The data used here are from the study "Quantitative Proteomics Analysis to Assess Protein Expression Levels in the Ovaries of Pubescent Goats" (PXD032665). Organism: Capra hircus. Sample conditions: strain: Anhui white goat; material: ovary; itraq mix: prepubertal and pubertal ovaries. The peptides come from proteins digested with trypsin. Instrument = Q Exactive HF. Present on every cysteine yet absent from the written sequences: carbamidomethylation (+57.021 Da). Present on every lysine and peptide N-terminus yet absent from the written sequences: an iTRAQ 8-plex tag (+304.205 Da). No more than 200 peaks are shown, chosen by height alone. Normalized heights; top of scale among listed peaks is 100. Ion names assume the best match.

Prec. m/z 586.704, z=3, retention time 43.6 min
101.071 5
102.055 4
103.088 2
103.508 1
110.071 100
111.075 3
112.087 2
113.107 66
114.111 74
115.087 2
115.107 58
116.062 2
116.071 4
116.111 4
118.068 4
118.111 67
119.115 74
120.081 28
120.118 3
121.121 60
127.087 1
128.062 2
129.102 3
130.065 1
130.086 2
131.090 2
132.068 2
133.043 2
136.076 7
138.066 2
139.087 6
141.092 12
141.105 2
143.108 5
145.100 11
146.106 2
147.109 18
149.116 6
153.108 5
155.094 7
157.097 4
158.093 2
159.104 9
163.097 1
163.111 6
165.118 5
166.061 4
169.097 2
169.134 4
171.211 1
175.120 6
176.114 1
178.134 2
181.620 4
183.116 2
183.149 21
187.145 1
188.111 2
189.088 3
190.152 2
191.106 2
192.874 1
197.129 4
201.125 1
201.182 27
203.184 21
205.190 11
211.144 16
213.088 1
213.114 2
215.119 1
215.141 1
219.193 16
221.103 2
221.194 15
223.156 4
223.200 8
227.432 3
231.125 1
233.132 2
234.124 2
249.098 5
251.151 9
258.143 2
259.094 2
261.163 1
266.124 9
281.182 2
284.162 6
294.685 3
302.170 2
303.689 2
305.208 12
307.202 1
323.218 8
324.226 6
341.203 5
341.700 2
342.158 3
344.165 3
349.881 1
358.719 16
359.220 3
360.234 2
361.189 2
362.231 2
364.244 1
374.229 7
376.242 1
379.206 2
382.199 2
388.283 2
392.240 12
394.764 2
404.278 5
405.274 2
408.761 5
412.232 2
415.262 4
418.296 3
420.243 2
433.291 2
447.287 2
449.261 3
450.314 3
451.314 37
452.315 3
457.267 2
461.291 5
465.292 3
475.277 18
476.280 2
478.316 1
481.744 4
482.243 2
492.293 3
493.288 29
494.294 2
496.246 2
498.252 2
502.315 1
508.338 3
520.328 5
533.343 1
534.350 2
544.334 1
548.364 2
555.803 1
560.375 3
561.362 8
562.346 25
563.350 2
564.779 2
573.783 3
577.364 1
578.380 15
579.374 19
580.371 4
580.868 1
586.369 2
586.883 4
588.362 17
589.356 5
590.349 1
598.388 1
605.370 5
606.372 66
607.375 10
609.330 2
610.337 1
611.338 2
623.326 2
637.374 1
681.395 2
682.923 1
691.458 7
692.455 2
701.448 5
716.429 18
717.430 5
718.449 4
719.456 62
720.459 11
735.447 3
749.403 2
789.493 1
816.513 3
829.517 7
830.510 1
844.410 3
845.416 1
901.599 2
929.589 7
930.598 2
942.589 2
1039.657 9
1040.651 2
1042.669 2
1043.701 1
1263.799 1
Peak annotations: 451.314 y1+ | 579.374 y2+ | 716.429 y3+ | 358.719 y3++ | 829.517 y4+ | 415.262 y4++ | 942.589 y5+ | 1039.657 y6+ | 520.328 y6++ | 392.240 b1+ | 493.288 b2+ | 606.372 b3+ | 719.456 b4+ | 816.513 b5+ | 929.589 b6+ | 1042.669 b7+ | 561.362 y2-H2O+ | 562.346 y2-NH3+ | 475.277 b2-H2O+ | 588.362 b3-H2O+ | 701.448 b4-H2O+ | 364.244 a1+ | 465.292 a2+ | 578.380 a3+ | 691.458 a4+ | 901.599 a6+ | 183.149 int(IP-CO) | 211.144 int(IP) | 223.156 int(LH-CO) | 251.151 int(LH) | 266.124 int(HQ) | 324.226 int(LIP) | 379.206 int(LHQ) | 492.293 int(ILHQ) | 101.071 imm(Q) | 110.071 imm(H) | 305.208 tag ion | 113.107 tag reporter | 114.111 tag reporter | 115.107 tag reporter | 116.111 tag reporter | 118.111 tag reporter | 119.115 tag reporter | 120.118 tag reporter | 121.121 tag reporter | 111.075 imm(H) isotope | 359.220 y3++ isotope | 452.315 y1+ isotope | 476.280 b2-H2O+ isotope | 494.294 b2+ isotope | 563.350 y2-NH3+ isotope | 607.375 b3+ isotope | 717.430 y3+ isotope | 720.459 b4+ isotope | 930.598 b6+ isotope
Best match: STLIPILHQK
Posterior probability: 0.99
Modifications: only the fixed ones | Explained intensity: 67% | Cleavages seen: 9 of 9 | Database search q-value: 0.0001 | Measured neutral mass: 1757.090 Da